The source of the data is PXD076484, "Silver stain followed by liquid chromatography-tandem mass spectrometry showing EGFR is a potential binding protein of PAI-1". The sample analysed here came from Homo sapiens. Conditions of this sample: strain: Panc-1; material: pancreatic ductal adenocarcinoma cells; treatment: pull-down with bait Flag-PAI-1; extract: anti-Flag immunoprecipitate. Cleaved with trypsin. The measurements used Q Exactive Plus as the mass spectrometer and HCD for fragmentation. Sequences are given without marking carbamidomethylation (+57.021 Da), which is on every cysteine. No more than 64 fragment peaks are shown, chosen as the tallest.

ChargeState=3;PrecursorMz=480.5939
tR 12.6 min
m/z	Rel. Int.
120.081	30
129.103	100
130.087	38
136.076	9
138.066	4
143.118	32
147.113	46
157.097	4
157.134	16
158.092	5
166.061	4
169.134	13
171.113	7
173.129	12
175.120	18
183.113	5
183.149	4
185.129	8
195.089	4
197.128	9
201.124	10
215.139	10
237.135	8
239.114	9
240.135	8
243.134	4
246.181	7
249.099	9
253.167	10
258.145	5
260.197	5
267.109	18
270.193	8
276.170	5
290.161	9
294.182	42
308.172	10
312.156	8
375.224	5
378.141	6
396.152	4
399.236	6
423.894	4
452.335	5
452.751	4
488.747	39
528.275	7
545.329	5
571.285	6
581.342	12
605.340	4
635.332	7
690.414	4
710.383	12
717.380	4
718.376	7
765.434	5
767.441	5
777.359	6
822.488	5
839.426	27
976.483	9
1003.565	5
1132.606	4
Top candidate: AVHEEIRPVDFK
Probability correct: 99%
Alternative assignments: n/a
Modifications: none | Formula: C65H102N18O19 | Matched intensity: 49% | Bonds covered: 5 of 11 | From protein: Zinc finger ZZ-type and EF-hand domain-containing protein 1 (ZZEF1, O43149) | Location: 2009-2020 | Species: Homo sapiens | Precursor neutral mass: 1438.760 Da | Residues the ladder does not order: A1-V2, E5-D10
Peak assignments: y1 = 147.113, y2 = 294.182, y8 = 1003.565, y9 = 1132.606, y10++ = 635.332, y10+++ = 423.894, b2 = 171.113, b3 = 308.172, y1-H2O = 129.103, y1-NH3 = 130.087, y2-H2O = 276.170, b3-H2O = 290.161, a2 = 143.118, internal-PVD = 312.156, internal-HEE-H2O = 378.141, internal-HEE = 396.152, internal-EIR = 399.236, internal-EEIR = 528.275, F immonium = 120.081